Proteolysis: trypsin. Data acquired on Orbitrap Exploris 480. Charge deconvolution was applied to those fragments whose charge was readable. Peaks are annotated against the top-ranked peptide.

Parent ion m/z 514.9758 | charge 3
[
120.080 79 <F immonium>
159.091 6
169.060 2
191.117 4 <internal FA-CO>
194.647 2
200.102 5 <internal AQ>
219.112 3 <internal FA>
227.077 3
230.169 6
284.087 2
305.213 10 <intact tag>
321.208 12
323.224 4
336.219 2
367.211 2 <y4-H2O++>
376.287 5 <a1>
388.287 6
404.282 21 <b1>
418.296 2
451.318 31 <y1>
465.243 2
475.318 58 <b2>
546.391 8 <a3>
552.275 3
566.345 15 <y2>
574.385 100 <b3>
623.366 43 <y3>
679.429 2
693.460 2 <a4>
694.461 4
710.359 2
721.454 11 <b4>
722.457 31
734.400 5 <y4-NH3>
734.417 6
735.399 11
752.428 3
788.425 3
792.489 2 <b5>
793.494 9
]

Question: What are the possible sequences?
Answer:
1) [TMTpro]-VAVFAQGDK[TMTpro] - near certain, 99%

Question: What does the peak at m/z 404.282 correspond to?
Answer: The peak at m/z 404.282 is assigned to b1, which represents the first residue (V), charge 1+.

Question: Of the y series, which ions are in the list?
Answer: y1, y2 and y3.

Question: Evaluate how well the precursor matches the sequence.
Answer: The expected m/z is 514.9760, making the error -0.5 ppm.